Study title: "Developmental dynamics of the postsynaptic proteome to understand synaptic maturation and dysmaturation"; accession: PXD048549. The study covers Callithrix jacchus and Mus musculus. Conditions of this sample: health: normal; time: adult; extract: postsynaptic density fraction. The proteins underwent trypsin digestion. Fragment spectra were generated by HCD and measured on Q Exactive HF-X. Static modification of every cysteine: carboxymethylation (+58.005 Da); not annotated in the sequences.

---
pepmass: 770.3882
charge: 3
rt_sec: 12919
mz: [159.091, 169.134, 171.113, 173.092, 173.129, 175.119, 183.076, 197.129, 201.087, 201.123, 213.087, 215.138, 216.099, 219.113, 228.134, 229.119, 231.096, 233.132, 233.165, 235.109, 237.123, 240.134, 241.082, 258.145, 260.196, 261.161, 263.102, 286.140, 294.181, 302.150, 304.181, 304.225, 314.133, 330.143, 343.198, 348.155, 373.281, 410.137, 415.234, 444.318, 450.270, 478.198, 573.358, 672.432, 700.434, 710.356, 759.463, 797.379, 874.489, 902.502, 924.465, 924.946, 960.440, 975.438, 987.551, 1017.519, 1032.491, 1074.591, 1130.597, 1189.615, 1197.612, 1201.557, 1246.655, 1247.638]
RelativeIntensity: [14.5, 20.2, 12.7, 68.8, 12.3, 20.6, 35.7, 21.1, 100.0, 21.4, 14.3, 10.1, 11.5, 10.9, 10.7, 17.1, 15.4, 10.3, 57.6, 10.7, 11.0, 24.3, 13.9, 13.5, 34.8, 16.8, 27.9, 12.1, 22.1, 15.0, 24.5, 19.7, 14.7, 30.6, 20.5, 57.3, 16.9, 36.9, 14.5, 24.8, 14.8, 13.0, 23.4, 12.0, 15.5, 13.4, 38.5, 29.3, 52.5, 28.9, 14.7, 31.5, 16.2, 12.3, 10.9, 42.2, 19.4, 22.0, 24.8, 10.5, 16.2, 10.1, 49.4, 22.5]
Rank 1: EAFLNTEEKGDSLDSVEALIK selected as M+1
Certainty: 75%
Other contenders: EAFLN(deam)TEEKGDSLDSVEALIK [10%]
Either deamidation, or the instrument picked a heavier isotope.
Source protein: Spectrin alpha chain, non-erythrocytic 1 (SPTAN1, F7AZ46)
Fragment matches for the leading candidate:
m/z 173.092: a2
m/z 183.076: b2-H2O
m/z 201.087: b2
m/z 260.196: y2
m/z 330.143: b3-H2O
m/z 348.155: b3
m/z 373.281: y3
m/z 444.318: y4
m/z 573.358: y5
m/z 672.432: y6
m/z 759.463: y7
m/z 874.489: y8
m/z 924.465: y17^2
m/z 1074.591: y10
m/z 1246.655: y12